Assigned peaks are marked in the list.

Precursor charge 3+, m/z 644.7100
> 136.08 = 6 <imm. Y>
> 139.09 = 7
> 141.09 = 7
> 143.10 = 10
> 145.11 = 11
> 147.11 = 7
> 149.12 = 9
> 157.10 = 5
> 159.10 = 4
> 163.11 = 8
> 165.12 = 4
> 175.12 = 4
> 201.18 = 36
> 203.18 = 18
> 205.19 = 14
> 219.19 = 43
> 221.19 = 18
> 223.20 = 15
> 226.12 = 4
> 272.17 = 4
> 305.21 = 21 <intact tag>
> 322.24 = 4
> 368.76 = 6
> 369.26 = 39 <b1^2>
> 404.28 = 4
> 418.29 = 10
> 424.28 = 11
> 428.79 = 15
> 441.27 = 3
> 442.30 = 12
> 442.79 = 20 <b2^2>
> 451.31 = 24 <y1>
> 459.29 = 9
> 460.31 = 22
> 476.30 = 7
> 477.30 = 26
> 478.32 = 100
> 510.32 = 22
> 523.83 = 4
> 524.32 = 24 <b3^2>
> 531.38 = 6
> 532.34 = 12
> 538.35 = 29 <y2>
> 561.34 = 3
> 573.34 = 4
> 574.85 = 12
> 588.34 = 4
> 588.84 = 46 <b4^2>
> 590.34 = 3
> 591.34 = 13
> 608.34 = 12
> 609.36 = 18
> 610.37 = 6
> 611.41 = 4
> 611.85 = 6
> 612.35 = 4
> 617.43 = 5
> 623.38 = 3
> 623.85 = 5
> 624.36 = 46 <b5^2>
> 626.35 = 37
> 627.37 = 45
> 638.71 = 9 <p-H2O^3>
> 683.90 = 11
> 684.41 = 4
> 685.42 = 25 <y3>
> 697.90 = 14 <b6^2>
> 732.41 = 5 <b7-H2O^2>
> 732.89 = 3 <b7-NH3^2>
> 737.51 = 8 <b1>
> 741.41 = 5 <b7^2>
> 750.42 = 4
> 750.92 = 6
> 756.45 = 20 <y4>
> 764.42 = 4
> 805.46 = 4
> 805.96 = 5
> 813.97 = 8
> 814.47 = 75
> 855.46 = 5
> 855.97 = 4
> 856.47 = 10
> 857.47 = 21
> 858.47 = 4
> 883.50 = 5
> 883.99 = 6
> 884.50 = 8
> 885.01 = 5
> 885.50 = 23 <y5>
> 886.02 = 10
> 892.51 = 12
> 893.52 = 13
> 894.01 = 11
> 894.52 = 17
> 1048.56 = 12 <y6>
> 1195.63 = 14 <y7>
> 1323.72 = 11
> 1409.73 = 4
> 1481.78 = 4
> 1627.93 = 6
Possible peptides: {"[iTRAQ8plex]-K[iTRAQ8plex]FYEAFSK[iTRAQ8plex]": "90%"}
Cleavages seen: 7 of 7; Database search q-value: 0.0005; Protein: Heat shock protein 90 (Q5DK78); Location: 390-397; Organism: Phaeodactylum tricornutum; Neutral mass: 1931.108 Da

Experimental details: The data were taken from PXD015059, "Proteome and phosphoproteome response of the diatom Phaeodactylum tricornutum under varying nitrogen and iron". Organism(s): Phaeodactylum tricornutum. Sample conditions: material: cells. Proteolytic enzyme: trypsin. The spectra were recorded on LTQ Orbitrap Velos.